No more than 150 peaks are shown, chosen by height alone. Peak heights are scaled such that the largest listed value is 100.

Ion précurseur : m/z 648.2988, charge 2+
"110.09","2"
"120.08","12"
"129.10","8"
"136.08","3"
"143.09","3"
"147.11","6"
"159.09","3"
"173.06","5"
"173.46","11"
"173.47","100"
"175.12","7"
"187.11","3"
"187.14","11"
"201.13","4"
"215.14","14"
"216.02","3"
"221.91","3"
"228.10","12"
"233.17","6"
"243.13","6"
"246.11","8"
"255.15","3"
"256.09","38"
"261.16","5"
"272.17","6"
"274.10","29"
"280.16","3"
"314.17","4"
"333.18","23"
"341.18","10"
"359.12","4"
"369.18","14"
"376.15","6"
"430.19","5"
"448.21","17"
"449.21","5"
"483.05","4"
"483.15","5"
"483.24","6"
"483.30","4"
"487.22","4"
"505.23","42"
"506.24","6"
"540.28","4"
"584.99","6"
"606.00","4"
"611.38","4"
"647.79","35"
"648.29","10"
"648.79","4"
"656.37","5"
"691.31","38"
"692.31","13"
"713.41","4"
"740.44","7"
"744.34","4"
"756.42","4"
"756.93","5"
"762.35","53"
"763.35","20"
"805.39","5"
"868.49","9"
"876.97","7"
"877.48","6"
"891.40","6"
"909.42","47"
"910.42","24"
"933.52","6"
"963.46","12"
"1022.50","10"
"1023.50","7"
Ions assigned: 147.11 y1 +K, 333.18 y3 +GE, 448.21 y4 +N(+0.98), 505.23 y5 +G, 691.31 y6 +W, 762.35 y7 +A, 909.42 y8 +F, 1022.50 y9 +L, 173.06 b2 +DG, 274.10 b3 +T, 129.10 y1-H2O, 487.22 y5-H2O, 744.34 y7-H2O, 891.40 y8-H2O, 256.09 b3-H2O, 369.18 b4-H2O, 246.11 a3, 187.14 TL-CO internal, 215.14 TL internal, 233.17 LF-CO internal, 261.16 LF internal, 359.12 GN(+0.98)GE internal, 120.08 Imm-F, 159.09 Imm-W, 449.21 y4 isotope, 506.24 y5 isotope, 692.31 y6 isotope, 763.35 y7 isotope, 910.42 y8 isotope, 1023.50 y9 isotope
Hits:
1. DGTLFAWGN(+0.98)GEK	99%
Modified residues: deamidation on N9
Molecular formula: C58H82N14O20
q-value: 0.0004
Organism: Homo sapiens
Neutral mass: 1294.583 Da
Residues the ladder does not order: D1-G2, G10-E11

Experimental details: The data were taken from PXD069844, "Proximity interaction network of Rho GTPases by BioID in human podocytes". Taxon: Homo sapiens. Experimental condition: material: immortalized podocytes, streptavidin pulldown; treatment: BioID bait Rac1; genotype: wild type. The proteins were cleaved with trypsin. Spectra from Orbitrap Fusion.